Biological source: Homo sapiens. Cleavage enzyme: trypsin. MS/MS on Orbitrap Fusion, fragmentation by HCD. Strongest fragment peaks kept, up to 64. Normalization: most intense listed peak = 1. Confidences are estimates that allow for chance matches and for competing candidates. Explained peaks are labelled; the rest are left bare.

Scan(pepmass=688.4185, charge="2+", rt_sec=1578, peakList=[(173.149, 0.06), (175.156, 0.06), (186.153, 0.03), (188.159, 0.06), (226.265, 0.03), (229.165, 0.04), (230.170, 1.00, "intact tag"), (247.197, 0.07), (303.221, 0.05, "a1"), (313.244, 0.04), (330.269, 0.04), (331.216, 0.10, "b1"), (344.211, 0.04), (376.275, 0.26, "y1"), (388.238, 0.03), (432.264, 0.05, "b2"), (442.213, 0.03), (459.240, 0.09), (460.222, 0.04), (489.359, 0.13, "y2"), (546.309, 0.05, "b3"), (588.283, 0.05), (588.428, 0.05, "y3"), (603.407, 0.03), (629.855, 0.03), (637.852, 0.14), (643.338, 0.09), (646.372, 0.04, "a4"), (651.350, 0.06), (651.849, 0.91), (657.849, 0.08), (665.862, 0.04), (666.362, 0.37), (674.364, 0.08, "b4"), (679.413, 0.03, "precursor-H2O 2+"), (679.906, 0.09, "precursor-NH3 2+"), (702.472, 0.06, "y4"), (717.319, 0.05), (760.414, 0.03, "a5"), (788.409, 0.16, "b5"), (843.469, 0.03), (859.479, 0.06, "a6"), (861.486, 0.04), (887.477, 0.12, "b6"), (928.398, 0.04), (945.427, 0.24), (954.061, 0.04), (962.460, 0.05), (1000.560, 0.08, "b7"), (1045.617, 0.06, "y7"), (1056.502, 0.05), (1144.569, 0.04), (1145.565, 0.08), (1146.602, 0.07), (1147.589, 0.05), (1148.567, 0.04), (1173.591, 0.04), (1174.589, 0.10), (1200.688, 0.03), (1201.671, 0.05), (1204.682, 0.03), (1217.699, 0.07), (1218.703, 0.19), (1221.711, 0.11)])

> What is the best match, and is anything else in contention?
(tmt)-TTNQNVIK(tmt) 0.99

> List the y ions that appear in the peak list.
y1, y2, y3, y4 and y7.

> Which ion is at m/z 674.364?
At m/z 674.364 the ion is b4, which denotes the first 4 residues (TTNQ), charge 1+.

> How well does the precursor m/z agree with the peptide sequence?
The calculated m/z equals 688.4191; accordingly, the error equals -0.9 ppm.